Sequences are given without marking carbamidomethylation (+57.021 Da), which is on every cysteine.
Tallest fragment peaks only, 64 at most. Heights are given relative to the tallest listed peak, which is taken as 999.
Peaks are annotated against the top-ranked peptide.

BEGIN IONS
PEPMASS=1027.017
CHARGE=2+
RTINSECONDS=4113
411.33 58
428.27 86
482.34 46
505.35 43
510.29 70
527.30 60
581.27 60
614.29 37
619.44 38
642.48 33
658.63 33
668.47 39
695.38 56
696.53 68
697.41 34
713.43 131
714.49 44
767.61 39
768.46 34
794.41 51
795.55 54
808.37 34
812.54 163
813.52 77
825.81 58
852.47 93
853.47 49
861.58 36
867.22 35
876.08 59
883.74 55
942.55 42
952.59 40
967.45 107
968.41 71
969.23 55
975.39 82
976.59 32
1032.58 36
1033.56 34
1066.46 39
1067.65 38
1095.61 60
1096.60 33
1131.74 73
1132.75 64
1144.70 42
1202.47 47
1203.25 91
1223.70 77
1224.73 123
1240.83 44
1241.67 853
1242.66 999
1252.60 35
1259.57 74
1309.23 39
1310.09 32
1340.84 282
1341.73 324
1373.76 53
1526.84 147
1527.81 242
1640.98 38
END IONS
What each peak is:
505.35,y4
1144.70,y9
1241.67,y10 +P
1340.84,y11 +V
1526.84,y12 +W
527.30,b5
713.43,b6 +W
812.54,b7 +V
1223.70,y10-H2O
1224.73,y10-NH3
510.29,b5-NH3
695.38,b6-H2O
696.53,b6-NH3
794.41,b7-H2O
795.55,b7-NH3
697.41,b6-NH3 iso1
714.49,b6 iso1
813.52,b7 iso1
Possible sequences:
* VADQLWVPDTYFLN[Deamidated]DKK | 0.50

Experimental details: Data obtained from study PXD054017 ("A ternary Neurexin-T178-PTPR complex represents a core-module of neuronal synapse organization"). The study covers Mus musculus and Rattus norvegicus. Sample conditions: material: brain membrane fraction; treatment: affinity purification with anti-GBRA1; method: Orbitrap Elite, CID top10. Enzymatic digestion was performed using trypsin. Fragments were measured at unit resolution, so match them within 0.5 m/z.